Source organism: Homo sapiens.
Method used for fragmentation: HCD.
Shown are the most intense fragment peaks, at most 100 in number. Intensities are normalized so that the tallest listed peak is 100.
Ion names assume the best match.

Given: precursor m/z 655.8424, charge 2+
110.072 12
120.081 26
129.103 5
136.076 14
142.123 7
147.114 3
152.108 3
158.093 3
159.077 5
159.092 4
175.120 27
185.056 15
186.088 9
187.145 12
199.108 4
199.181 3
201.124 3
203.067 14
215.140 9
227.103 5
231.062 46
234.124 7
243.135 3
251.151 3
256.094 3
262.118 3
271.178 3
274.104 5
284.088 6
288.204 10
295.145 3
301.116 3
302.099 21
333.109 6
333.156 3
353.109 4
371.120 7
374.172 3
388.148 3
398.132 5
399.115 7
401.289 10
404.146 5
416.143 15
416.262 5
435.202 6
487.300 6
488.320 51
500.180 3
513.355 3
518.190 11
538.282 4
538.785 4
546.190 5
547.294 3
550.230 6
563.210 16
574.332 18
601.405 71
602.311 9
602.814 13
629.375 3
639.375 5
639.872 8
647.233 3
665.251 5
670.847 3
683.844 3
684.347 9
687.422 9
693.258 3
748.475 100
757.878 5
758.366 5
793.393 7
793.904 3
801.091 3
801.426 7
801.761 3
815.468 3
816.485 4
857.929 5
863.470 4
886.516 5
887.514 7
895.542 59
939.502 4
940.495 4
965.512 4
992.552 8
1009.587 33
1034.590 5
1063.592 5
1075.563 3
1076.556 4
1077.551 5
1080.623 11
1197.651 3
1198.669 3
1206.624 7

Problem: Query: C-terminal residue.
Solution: Arginine [R].

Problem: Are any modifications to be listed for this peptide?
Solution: No modification to report.

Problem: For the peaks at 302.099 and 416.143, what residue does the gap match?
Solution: The two peaks differ by 114.044; this matches asparagine (N), residue mass 114.043.

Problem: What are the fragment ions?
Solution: 175.120: y1 +R, 288.204: y2 +I, 401.289: y3 +L, 488.320: y4 +S, 601.405: y5 +L, 748.475: y6 +F, 895.542: y7 +F, 1009.587: y8 +N, 1080.623: y9 +A, 231.062: b2 +DD, 302.099: b3 +A, 416.143: b4 +N, 563.210: b5 +F, 158.093: y1-NH3, 271.178: y2-NH3, 992.552: y8-NH3, 1063.592: y9-NH3, 284.088: b3-H2O, 398.132: b4-H2O, 399.115: b4-NH3, 546.190: b5-NH3, 693.258: b6-NH3, 203.067: a2, 274.104: a3, 388.148: a4, 186.088: int(AN), 201.124: int(LS), 234.124: int(NF-CO), 262.118: int(NF), 295.145: int(FF), 301.116: int(DAN), 333.156: int(ANF), 120.081: imm(F)

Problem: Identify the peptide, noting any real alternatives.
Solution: {"DDANFFLSLIR": "almost certain, 99%"}

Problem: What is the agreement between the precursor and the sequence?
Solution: theoretical_mz=655.8406; error=+2.7 ppm.

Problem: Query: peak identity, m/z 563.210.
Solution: At m/z 563.210: b5, corresponding to the first 5 residues (DDANF), charge 1+.